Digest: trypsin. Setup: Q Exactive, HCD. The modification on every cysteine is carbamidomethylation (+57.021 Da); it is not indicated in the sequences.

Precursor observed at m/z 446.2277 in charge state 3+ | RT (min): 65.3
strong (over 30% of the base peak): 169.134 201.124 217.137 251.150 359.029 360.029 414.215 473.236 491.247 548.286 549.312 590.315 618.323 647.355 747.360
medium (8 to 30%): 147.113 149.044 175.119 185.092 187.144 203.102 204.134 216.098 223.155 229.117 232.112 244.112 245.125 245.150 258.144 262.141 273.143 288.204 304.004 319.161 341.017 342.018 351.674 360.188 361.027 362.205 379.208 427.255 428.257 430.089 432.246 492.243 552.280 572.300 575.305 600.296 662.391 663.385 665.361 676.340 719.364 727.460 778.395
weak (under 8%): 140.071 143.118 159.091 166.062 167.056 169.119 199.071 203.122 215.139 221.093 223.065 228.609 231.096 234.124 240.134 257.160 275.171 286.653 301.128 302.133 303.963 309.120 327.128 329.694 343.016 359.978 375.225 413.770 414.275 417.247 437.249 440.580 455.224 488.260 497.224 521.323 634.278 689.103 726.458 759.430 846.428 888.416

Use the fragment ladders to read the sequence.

From precursor m/z 446.2277 and charge 3+, the neutral mass comes to 1335.661 Da.

y ladder (C-terminus first), start = water + proton (19.018):
y1 147.113: +128.095 = K
y2 275.171: +128.058 = Q
y3 362.205: +87.034 = S
y4 491.247: +129.042 = E
y5 590.315: +99.068 = V
What remains between the final y ion and the whole peptide (MH+)? 746.35 = an unassigned stretch

Reading from the N-terminal end, the b series starts at a proton (1.007):
b2 251.150: +250.143 = a gap consistent with H + L/I
b3 414.215: +163.065 = Y
b4 600.296: +186.081 = W
b5 747.360: +147.064 = F
b6 846.428: +99.068 = V

The steps fix {250.143}YWFVESQK, where a mass stands for residues that they leave open.

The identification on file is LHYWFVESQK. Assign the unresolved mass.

- LH: calculated 250.143, observed 250.143
Calculated mass 1335.661 Da; observed 1335.661 Da.

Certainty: 0.99
Peak annotations:
147.113 y1
275.171 y2
362.205 y3
491.247 y4
590.315 y5
251.150 b2
414.215 b3
600.296 b4
747.360 b5
846.428 b6
257.160 y2-H2O
258.144 y2-NH3
473.236 y4-H2O
572.300 y5-H2O
286.653 y5-H2O++
719.364 y6-H2O
360.188 y6-H2O++
223.155 a2
634.278 HYWF internal
159.091 imm(W)
Probably co-isolated: LMVMEIR (2+, m/z 446.24): y1 175.119, y2 288.204, y3 417.247, y4 548.286, y5 647.355, y6 778.395